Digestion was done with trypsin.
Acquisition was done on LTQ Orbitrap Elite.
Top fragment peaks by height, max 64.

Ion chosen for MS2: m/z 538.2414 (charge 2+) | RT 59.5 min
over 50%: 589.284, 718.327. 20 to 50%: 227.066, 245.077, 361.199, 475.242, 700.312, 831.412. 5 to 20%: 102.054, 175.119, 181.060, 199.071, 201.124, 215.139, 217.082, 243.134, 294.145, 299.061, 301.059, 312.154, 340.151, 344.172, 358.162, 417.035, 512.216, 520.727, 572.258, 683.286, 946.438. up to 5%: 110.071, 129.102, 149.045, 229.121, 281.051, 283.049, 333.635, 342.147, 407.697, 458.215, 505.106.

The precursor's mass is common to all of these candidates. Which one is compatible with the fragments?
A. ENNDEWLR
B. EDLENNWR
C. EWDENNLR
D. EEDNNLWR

(B)
Matched ions (b and y): 2 for A, 9 for B, 2 for C and 3 for D.

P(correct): 0.99
Peaks accounted for:
m/z 589.284: y4
m/z 718.327: y5
m/z 245.077: b2
m/z 831.412: y6
m/z 700.312: y5-H2O
m/z 475.242: y3
m/z 361.199: y2
m/z 227.066: b2-H2O
m/z 175.119: y1
m/z 102.054: a1
m/z 217.082: a2
m/z 340.151: b3-H2O
m/z 572.258: y4-NH3
m/z 946.438: y7
m/z 243.134: internal LE
m/z 201.124: internal DL-CO
m/z 215.139: internal LE-CO
m/z 358.162: b3
m/z 344.172: y2-NH3
m/z 458.215: y3-NH3
m/z 229.121: internal DL
m/z 407.697: y6-NH3^2+